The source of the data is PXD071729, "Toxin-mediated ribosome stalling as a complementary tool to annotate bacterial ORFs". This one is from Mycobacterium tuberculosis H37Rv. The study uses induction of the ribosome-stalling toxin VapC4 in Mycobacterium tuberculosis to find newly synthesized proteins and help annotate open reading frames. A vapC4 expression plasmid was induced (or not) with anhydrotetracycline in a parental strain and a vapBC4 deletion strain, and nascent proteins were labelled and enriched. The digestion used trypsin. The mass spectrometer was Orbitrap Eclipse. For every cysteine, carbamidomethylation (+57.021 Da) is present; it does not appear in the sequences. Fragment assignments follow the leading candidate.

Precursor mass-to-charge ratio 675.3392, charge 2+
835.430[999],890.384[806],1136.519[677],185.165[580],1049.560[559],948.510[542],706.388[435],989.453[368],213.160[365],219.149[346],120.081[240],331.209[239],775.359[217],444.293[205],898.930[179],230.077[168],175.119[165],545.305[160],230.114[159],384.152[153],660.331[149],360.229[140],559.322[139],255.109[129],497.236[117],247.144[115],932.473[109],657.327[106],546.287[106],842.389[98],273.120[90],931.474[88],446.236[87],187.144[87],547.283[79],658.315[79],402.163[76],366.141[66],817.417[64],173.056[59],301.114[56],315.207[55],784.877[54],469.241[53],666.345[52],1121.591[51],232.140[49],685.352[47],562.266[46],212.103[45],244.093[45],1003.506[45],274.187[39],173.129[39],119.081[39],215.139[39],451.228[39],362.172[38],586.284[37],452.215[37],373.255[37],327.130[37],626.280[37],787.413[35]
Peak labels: Imm-F = 120.081, b2 = 173.056, y1 = 175.119, internal GAT-H2O = 212.103, b3 = 230.077, internal GAT = 230.114, internal DGA = 244.093, a4 = 273.120, y2 = 274.187, b4 = 301.114, y3 = 373.255, b5-H2O = 384.152, b5 = 402.163, y4 = 444.293, b6-H2O = 497.236, y5 = 559.322, b7-H2O = 626.280, y6 = 706.388, y7-H2O = 817.417, y7 = 835.430, y8 = 948.510, y9 = 1049.560
Proposed sequence: GDGATIEFDAVVR - very high, 99%
Calculated mass: 1348.6623 Da | Precursor error: +1.1 ppm | Intensity explained: 42% | Bond coverage: 11 of 12 | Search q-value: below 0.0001 | Protein: Aconitate hydratase A (acn, O53166) | Taxon: Mycobacterium tuberculosis
Probable second peptide in the scan: LVFVDDDVDVGR [z=2] - b2 = 213.160, y2 = 232.140, y3 = 331.209, b3 = 360.229, y4 = 446.236, y5 = 545.305, y6 = 660.331, y7 = 775.359, y8 = 890.384, y9 = 989.453, y10 = 1136.519